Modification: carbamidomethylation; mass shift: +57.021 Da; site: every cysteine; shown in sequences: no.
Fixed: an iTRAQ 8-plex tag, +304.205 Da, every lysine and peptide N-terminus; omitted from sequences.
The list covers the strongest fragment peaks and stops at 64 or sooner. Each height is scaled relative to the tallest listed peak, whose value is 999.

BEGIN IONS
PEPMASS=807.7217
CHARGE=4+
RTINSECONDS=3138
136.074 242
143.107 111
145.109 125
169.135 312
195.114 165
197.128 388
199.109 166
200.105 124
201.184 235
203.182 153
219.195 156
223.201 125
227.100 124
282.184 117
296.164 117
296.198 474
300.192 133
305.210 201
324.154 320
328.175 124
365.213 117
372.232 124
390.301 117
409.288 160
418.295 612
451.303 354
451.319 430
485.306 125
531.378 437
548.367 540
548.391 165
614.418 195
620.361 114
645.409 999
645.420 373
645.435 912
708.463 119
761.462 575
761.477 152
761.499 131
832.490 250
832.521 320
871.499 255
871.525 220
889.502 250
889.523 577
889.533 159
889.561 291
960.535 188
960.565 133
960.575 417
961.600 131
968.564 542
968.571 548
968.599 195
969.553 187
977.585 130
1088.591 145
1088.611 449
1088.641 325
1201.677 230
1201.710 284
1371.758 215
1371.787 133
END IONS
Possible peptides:
  ILTEAGAQLSTPVVLSVLYPPEPPK: almost certain
Mods: only the fixed ones; Elemental formula: C136[13C]14H247N33[15N]2O42; Theoretical neutral mass: 3226.8678 Da; Share of listed intensity explained: 36%; Bonds covered: 13 of 24; Source protein: Sialic acid binding Ig like lectin 1 (SIGLEC1, A0ABI7YHE5); Organism: Felis catus; Residues the ladder does not order: T3-E4, S10-Y19, P21-E22
Peak identities: y1 at 451.319 | y2 at 548.367 | y3 at 645.420 | y5 at 871.525 | y6 at 968.571 | b1 at 418.295 | b2 at 531.378 | b4 at 761.477 | b5 at 832.521 | b6 at 889.533 | b7 at 960.565 | b8 at 1088.611 | b9 at 1201.710 | b3-18 at 614.418 | b11-18 at 1371.787 | a1 at 390.301 | int PVV at 296.198 | int VLS at 300.192 | int PPE at 324.154 | Imm-Y at 136.074

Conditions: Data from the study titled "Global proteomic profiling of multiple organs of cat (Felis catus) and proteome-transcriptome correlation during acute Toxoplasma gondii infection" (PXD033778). The sample comes from Felis catus. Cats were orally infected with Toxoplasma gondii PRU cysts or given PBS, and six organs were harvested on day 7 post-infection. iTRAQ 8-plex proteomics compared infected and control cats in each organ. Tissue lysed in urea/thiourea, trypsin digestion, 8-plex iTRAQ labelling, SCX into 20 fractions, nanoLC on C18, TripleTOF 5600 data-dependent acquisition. Sample details: time: 7 days post-infection. Proteins were digested with trypsin. The peptides were measured on TripleTOF 5600.